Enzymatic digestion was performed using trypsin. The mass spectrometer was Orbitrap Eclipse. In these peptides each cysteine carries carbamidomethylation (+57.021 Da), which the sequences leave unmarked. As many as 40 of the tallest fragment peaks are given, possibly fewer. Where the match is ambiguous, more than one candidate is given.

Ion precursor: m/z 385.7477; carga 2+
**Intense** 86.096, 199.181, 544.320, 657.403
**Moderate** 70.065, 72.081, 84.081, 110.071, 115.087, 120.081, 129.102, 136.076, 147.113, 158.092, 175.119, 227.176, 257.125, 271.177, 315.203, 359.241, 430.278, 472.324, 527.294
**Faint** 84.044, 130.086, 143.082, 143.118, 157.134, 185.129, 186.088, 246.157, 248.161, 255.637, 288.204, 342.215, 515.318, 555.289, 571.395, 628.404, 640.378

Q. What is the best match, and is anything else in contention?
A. {"LLNAALR": 0.99}

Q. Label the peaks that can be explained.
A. 175.119 y(1)+ | 288.204 y(2)+ | 359.241 y(3)+ | 430.278 y(4)+ | 544.320 y(5)+ | 657.403 y(6)+ | 227.176 b(2)+ | 158.092 y(1)-NH3+ | 271.177 y(2)-NH3+ | 342.215 y(3)-NH3+ | 527.294 y(5)-NH3+ | 640.378 y(6)-NH3+ | 199.181 a(2)+ | 115.087 internal-AA-CO | 143.082 internal-AA | 157.134 internal-AL-CO | 185.129 internal-AL | 186.088 internal-NA | 257.125 internal-NAA | 86.096 immonium L/I

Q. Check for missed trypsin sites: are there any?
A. It has none.